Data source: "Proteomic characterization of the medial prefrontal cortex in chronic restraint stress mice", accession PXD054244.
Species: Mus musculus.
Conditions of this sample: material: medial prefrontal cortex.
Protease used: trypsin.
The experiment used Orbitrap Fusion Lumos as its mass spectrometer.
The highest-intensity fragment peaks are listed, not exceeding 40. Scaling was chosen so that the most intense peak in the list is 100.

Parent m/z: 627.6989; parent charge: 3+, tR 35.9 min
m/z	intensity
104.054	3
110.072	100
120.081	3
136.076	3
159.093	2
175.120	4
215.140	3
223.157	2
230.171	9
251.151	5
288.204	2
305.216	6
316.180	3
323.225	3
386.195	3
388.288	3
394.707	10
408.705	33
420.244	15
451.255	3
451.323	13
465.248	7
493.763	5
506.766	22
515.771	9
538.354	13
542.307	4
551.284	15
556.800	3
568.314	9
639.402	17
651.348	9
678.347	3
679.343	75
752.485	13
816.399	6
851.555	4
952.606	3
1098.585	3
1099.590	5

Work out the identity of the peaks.
- y1 +K(tmtpro), 451.32
- y2 +S, 538.35
- y3 +T, 639.40
- y4 +L, 752.49
- y5 +V, 851.56
- y6 +T, 952.61
- b1 +(tmtpro)-D, 420.24
- b2 +M, 551.28
- b3 +Q, 679.34
- b4 +H, 816.40
- b4(2+), 408.71
- b5(2+) +L, 465.25
- b6(2+) +T, 515.77
- b6-18(2+), 506.77
- a3, 651.35
- internal-LT, 215.14
- internal-HL-28, 223.16
- internal-HL, 251.15
- M immonium, 104.05
- H immonium, 110.07
- whole tag, 305.22

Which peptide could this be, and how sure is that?
(tmtpro)-DMQHLTVLTSK(tmtpro)
Est. probability: 0.99

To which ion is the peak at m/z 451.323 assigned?
m/z 451.323 is due to y1, that is, the last residue (K), charge 1+.